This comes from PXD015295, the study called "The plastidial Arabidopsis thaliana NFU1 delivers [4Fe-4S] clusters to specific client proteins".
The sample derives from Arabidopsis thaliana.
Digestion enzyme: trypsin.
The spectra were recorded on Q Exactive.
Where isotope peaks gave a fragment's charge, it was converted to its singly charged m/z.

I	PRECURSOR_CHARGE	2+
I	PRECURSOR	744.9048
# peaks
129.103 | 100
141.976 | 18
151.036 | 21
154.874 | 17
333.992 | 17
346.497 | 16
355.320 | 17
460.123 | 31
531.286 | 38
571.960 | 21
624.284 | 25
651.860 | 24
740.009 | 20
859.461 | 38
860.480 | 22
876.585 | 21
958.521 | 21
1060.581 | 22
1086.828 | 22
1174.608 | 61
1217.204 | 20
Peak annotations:
- 129.103: y1-H2O+
- 531.286: b5+
- 651.860: y12++
- 859.461: y8+
- 958.521: b9+
- 1174.608: y11+
What it could be:
  SVKDTVAEKGQQAK | 0.90
Monoisotopic mass: 1487.7944 Da
Precursor mass error: +0.5 ppm
Cleavages seen: 5 of 13
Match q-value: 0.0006
Measured neutral mass: 1487.795 Da
Stretches of unproven order: S1-V2, D4-T5, A7-K9, G10-K14